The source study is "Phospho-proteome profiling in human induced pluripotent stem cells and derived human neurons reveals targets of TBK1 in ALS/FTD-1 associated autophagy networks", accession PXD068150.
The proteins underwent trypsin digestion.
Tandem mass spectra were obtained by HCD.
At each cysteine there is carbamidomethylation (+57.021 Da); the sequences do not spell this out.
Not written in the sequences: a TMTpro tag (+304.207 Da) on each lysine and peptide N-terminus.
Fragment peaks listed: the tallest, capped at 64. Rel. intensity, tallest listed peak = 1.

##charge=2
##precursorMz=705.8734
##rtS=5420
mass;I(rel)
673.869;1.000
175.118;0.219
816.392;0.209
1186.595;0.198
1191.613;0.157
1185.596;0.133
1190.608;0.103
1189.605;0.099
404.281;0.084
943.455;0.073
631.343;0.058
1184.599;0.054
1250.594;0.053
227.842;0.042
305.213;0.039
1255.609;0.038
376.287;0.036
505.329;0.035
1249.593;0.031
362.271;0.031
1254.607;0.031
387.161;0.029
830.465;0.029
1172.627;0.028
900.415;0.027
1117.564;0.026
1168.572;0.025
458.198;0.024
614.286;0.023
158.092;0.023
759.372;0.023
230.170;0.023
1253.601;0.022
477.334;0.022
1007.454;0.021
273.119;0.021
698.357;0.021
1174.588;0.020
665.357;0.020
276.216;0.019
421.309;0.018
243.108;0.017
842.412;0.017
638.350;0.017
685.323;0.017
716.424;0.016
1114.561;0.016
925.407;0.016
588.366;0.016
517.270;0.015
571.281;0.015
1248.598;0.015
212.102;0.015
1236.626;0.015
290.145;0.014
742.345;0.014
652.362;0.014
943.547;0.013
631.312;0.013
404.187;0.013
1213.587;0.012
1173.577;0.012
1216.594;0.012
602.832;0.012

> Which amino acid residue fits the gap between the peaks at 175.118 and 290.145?
Observed 115.027, residue mass 115.027, matched to aspartate (D).

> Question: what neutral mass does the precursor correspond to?
With 1.00728 as the proton mass, (m/z − 1.00728) × 2 = 1409.732 Da.

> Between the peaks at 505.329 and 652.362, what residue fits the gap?
The separation is 147.033, consistent with methionine (M) with oxidation at residue mass 147.035.

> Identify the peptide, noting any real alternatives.
VTM[+15.9949]QNLNDR
Reliability: 0.99

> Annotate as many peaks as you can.
precursor-CH4SO++ (673.869); y1 (175.118); b1 (404.281); y8-CH4SO (943.455); tag ion (305.213); a1 (376.287); b2 (505.329); y3-NH3 (387.161); b5-CH4SO (830.465); y5-NH3 (614.286); y1-NH3 (158.092); y6 (759.372); a2 (477.334); y8 (1007.454); y2-NH3 (273.119); y7-CH4SO (842.412); b4-CH4SO (716.424); b3-CH4SO (588.366); y4 (517.270); b8 (1236.626); y2 (290.145); y6-NH3 (742.345); b3 (652.362); b6-CH4SO (943.547); y5 (631.312); y3 (404.187)